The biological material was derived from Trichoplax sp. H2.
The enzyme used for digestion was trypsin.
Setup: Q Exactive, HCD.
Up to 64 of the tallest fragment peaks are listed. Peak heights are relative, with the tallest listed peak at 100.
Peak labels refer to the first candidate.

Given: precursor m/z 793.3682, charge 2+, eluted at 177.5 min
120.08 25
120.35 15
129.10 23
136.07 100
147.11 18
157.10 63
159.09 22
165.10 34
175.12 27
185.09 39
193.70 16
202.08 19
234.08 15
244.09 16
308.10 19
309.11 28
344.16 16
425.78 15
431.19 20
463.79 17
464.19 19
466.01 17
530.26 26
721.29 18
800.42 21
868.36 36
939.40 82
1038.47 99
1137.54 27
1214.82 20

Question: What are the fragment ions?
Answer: 175.12 [y1], 464.19 [y3], 721.29 [y5], 868.36 [y6], 939.40 [y7], 1038.47 [y8], 1137.54 [y9], 185.09 [b2], 431.19 [b4-H2O], 530.26 [b5-H2O], 157.10 [a2], 120.08 [imm(F)], 136.07 [imm(Y)]

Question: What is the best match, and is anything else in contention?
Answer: SPYTVVAFQEC[Carbamidomethyl]ER, probability 0.99

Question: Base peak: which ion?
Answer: The peak at m/z 136.07 belongs to imm(Y), i.e. the immonium ion of tyrosine.

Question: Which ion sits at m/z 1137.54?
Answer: Identity of m/z 1137.54: y9 - the last 9 residues (VVAFQECER), charge 1+.

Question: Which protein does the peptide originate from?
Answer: AAA+ ATPase domain-containing protein (TRIADDRAFT_20411, B3RPT9, Trichoplax adhaerens), residues 4227 to 4239.